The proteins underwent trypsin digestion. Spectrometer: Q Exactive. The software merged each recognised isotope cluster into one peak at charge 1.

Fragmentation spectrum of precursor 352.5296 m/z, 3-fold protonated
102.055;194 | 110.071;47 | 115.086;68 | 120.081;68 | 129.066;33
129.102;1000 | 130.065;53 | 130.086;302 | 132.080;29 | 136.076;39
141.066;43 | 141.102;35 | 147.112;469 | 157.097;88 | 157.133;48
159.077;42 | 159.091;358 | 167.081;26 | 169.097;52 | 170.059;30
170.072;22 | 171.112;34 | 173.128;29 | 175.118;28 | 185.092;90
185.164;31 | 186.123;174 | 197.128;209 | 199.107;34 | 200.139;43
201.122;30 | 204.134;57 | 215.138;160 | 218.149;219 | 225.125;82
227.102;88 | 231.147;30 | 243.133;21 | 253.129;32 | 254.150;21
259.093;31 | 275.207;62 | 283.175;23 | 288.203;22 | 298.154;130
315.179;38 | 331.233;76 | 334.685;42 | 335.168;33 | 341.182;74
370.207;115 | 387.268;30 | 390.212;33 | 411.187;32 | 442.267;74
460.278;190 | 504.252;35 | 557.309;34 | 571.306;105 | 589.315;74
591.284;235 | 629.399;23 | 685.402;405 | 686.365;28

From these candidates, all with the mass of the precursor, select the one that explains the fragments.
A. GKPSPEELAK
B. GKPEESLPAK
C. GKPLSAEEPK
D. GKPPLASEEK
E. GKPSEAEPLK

A, that is, GKPSPEELAK.

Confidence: 0.99
Peak annotations: y1 at 147.112, y2 at 218.149, y3 at 331.233, y4 at 460.278, y5 at 589.315, y6 at 686.365, b2 at 186.123, b3 at 283.175, b4 at 370.207, y1-H2O at 129.102, y1-NH3 at 130.086, y2-H2O at 200.139, y2-NH3 at 201.122, y4-H2O at 442.267, y5-H2O at 571.306, y6-H2O²⁺ at 334.685, b2-NH3 at 169.097, internal-PSPE at 411.187, imm(E) at 102.055